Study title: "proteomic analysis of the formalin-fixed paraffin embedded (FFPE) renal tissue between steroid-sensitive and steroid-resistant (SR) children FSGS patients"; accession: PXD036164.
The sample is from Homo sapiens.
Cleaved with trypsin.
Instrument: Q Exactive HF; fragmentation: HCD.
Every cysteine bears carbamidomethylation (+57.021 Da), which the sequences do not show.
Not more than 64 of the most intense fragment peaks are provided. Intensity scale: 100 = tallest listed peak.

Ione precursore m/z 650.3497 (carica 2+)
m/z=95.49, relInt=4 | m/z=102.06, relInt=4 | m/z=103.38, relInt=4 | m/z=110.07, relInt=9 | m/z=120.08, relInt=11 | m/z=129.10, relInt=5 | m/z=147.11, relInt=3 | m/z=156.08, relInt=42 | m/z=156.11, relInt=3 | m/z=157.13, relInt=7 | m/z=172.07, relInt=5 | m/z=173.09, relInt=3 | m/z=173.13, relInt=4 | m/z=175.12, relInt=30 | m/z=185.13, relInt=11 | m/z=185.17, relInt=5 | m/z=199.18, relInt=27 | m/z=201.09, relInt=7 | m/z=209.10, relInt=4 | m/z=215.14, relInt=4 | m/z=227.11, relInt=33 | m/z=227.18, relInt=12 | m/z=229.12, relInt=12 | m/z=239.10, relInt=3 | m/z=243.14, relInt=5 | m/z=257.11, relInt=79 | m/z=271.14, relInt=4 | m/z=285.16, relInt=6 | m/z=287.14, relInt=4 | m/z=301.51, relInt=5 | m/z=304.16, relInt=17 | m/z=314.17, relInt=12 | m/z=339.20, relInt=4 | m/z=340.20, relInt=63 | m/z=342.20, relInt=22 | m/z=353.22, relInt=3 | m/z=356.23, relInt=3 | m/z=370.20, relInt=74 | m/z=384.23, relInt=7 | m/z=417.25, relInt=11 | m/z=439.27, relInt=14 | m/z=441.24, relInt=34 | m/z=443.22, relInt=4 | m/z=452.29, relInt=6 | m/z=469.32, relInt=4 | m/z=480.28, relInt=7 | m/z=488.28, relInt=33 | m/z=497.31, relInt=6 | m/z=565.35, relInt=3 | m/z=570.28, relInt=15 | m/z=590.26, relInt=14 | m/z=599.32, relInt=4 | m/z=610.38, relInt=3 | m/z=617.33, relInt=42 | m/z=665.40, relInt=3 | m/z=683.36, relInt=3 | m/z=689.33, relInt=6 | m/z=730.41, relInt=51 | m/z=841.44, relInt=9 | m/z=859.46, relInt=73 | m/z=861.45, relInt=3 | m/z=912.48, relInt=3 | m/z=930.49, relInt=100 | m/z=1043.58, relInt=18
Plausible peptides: {"[Formyl]-EVLAELEALER": 0.90}
Mods: formylation on the N-terminus; Chemical formula: C56H94N14O21; Calculated mass: 1298.6718 Da; Precursor error: +10.0 ppm; Matched intensity: 67%; Cleavages seen: 9 of 10; Protein match: Phosphoenolpyruvate carboxykinase [GTP], mitochondrial (PCK2, Q16822); Protein's organism: Homo sapiens
Explained peaks: 102.06 (immonium E), 157.13 (int(LA-CO)), 173.09 (int(AE-CO)), 175.12 (y1), 185.13 (int(LA)), 201.09 (int(AE)), 215.14 (int(EL-CO)), 229.12 (a2), 239.10 (b2-H2O), 243.14 (int(EL)), 257.11 (b2), 287.14 (y2-NH3), 304.16 (y2), 314.17 (int(LAE)), 342.20 (a3), 370.20 (b3), 417.25 (y3), 441.24 (b4), 488.28 (y4), 570.28 (b5), 599.32 (y5-H2O), 617.33 (y5), 683.36 (b6), 730.41 (y6), 841.44 (y7-H2O), 859.46 (y7), 912.48 (y8-H2O), 930.49 (y8), 1043.58 (y9)